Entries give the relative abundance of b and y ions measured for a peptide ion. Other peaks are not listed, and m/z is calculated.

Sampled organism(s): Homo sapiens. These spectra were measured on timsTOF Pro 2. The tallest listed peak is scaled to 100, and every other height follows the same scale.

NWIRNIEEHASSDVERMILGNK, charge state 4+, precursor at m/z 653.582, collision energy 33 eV
261.156 55 y2
301.130 63 b2
399.224 39 b6 2+
530.303 93 y9 2+
596.797 96 b9 2+
631.332 74 y11 2+
632.315 85 b10 2+
674.848 100 y12 2+
675.386 38 y6
675.831 54 b11 2+
710.367 83 y13 2+
719.347 90 b12 2+
776.861 93 b13 2+
778.896 87 y14 2+
797.442 42 b6
831.487 62 y7
907.939 68 y16 2+
926.484 57 b7
1021.502 82 y18 2+
1055.527 20 b8
1059.598 12 y9
1156.095 34 y20 2+
1192.586 29 b9
1261.657 29 y11

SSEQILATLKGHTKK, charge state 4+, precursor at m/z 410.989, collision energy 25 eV
257.161 65 y4 2+
376.255 37 y3
406.261 81 y7 2+
432.173 65 b4
456.785 73 y8 2+
492.303 62 y9 2+
545.257 7 b5
548.846 53 y10 2+
570.336 65 y5
605.388 100 y11 2+
698.431 56 y6
811.515 81 y7
912.562 39 y8

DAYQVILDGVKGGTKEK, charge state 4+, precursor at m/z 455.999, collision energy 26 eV
276.155 74 y2
350.135 70 b3
452.267 82 y9 2+
478.193 75 b4
509.780 56 y10 2+
562.320 60 y5
566.322 100 y11 2+
577.262 39 b5
619.341 66 y6
622.864 51 y12 2+
672.398 38 y13 2+
690.346 39 b6
747.436 52 y7
817.959 59 y15 2+
903.526 25 y9
1018.553 37 y10
1131.637 40 y11

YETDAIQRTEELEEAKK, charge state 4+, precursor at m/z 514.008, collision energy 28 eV
275.208 40 y2
293.113 81 b2
346.245 15 y3
394.161 19 b3
475.287 50 y4
509.188 28 b4
580.225 7 b5
604.283 35 b10 2+
604.330 42 y5
616.828 34 y10 2+
680.857 87 y11 2+
693.309 30 b6
717.414 28 y6
725.346 28 b12 2+
737.399 61 y12 2+
772.918 100 y13 2+
821.368 7 b7
830.431 51 y14 2+
846.457 15 y7
880.955 25 y15 2+
945.476 21 y16 2+
975.499 36 y8
977.469 35 b8
1076.547 24 y9
1360.707 21 y11

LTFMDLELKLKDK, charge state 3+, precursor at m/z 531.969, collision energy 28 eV
390.235 34 y3
437.274 42 y7 2+
493.816 52 y8 2+
503.319 20 y4
551.329 31 y9 2+
608.275 28 b5
616.850 39 y10 2+
631.414 37 y5
690.384 100 y11 2+
740.908 75 y12 2+
744.498 47 y6
873.540 23 y7
986.624 42 y8
1101.651 37 y9
1232.692 24 y10